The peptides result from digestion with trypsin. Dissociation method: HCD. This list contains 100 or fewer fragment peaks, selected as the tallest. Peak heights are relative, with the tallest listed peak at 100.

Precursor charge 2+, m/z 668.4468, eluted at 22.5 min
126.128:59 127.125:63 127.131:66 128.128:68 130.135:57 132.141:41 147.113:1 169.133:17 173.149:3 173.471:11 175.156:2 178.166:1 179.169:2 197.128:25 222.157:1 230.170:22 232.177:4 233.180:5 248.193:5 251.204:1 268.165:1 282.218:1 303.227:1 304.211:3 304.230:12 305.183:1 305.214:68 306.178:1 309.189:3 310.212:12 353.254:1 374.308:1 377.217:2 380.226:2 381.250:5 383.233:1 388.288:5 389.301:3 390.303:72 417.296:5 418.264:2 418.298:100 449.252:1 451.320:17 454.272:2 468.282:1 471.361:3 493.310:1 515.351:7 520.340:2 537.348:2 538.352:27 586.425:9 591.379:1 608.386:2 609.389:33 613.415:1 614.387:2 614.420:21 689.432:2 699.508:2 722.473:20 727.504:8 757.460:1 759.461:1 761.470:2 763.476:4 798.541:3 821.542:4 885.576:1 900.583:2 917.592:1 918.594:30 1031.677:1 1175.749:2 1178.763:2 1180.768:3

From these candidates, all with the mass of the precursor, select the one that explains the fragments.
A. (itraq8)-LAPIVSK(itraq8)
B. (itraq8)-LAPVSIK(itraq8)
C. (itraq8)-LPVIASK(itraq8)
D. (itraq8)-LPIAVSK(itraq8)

Which one? C, (itraq8)-LPVIASK(itraq8). b and y ions that find a matching peak: 6 for A, 4 for B, 12 for C and 8 for D.

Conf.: 0.99
Fragment ions:
305.214  whole tag
310.212  int(PVI)
381.250  int(PVIA)
390.303  a(1)
418.298  b(1)
451.320  y(1)
468.282  int(PVIAS)
515.351  b(2)
520.340  y(2)-18
538.352  y(2)
586.425  a(3)
591.379  y(3)-18
609.389  y(3)
614.420  b(3)
699.508  a(4)
722.473  y(4)
727.504  b(4)
798.541  b(5)
821.542  y(5)
885.576  b(6)
900.583  y(6)-18
918.594  y(6)